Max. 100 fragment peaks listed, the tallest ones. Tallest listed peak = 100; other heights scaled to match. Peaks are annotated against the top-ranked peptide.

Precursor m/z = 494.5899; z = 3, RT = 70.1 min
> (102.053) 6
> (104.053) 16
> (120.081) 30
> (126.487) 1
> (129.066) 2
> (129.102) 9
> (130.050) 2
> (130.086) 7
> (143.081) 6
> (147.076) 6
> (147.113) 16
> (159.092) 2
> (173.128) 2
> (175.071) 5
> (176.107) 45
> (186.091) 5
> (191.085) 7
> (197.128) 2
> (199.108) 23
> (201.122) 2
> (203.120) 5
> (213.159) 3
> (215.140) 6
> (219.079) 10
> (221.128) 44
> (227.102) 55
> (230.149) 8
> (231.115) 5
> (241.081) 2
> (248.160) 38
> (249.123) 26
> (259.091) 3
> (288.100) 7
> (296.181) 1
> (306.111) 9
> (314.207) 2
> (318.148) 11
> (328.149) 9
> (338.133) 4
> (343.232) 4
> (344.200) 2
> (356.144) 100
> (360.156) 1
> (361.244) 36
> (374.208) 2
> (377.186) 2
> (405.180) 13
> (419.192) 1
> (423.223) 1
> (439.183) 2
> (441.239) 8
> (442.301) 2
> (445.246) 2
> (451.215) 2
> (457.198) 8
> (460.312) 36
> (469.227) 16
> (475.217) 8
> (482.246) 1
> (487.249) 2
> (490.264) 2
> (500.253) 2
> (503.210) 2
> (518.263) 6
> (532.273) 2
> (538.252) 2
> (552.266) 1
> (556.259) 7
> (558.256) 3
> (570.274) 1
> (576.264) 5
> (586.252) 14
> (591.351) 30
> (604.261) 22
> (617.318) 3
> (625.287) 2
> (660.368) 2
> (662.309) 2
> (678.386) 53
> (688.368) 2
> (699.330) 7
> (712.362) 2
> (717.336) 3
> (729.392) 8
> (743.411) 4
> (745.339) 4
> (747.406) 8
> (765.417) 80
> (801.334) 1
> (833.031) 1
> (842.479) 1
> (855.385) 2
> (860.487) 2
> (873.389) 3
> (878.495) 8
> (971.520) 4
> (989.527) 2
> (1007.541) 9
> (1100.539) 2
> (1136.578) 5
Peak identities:
mz,ion
147.113,y1 +K
248.160,y2 +T
361.244,y3 +L
460.312,y4 +V
591.351,y5 +M
296.181,y5^2
678.386,y6 +S
765.417,y7 +S
878.495,y8 +I
1007.541,y9 +E
1136.578,y10 +E
617.318,y11^2 +P
249.123,b2 +FT
475.217,b4 +PE
604.261,b5 +E
717.336,b6 +I
129.102,y1-H2O
130.086,y1-NH3
230.149,y2-H2O
343.232,y3-H2O
442.301,y4-H2O
660.368,y6-H2O
747.406,y7-H2O
374.208,y7-H2O^2
860.487,y8-H2O
989.527,y9-H2O
231.115,b2-H2O
586.252,b5-H2O
699.330,b6-H2O
873.389,b8-H2O
221.128,a2
576.264,a5
147.076,int. SS-CO
173.128,int. IS-CO
175.071,int. SS
191.085,int. SM-CO
197.128,int. LT-H2O
199.108,int. TP
201.122,int. IS
213.159,int. VL
215.140,int. LT
219.079,int. SM
227.102,int. PE
241.081,int. EE-H2O
259.091,int. EE
288.100,int. SSM-H2O
306.111,int. SSM
314.207,int. VLT
318.148,int. SMV
328.149,int. TPE
338.133,int. PEE-H2O
344.200,int. MVL
356.144,int. PEE
405.180,int. SSMV
419.192,int. ISSM
445.246,int. MVLT
469.227,int. PEEI
556.259,int. PEEIS
102.053,imm. E
104.053,imm. M
120.081,imm. F
Call: FTPEEISSMVLTK, secure
Modified residues: none; Calculated mass: 1480.7483 Da; Intensity explained: 85%; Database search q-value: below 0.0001; Protein's organism: Sordaria macrospora; Peptide ends: one end was not made by the enzyme

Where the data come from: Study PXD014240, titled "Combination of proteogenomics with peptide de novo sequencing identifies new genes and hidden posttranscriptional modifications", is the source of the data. The sample was taken from Sordaria macrospora. Experimental condition: strain: R19027 (wild type); genotype: wild type; genome: PRJNA391581; material: mycelium; time: 7 days; medium: BMM liquid medium; method: trypsin digestion, pH 8. Digest: trypsin.